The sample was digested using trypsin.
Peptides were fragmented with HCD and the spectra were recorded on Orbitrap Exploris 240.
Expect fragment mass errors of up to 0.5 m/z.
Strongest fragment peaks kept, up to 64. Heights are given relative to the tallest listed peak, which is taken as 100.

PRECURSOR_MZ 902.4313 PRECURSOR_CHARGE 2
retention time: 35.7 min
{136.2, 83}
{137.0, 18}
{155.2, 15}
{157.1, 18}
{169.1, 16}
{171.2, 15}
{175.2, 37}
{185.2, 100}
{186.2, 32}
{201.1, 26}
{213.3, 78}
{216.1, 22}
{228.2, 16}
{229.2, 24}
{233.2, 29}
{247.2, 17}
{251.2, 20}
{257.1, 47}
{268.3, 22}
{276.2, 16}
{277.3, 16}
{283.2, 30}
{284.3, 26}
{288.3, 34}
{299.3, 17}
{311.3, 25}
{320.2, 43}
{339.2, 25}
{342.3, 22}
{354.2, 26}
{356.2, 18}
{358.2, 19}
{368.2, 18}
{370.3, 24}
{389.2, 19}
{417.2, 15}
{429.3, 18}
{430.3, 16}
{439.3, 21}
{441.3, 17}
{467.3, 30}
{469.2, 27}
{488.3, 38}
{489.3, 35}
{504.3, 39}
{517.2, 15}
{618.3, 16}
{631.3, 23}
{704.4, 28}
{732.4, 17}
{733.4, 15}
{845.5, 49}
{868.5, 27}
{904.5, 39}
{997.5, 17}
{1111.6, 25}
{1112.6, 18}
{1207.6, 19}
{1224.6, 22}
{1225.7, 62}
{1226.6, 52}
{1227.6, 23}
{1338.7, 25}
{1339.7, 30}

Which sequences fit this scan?
VGYFINNEYTDAELR
Match probability: 99%

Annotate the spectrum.
136.2 imm. Y, 157.1 b2, 175.2 y1, 288.3 y2, 320.2 b3, 417.2 y3, 439.3 a4, 467.3 b4, 488.3 y4, 704.4 y6, 1207.6 y10-NH3, 1224.6 y10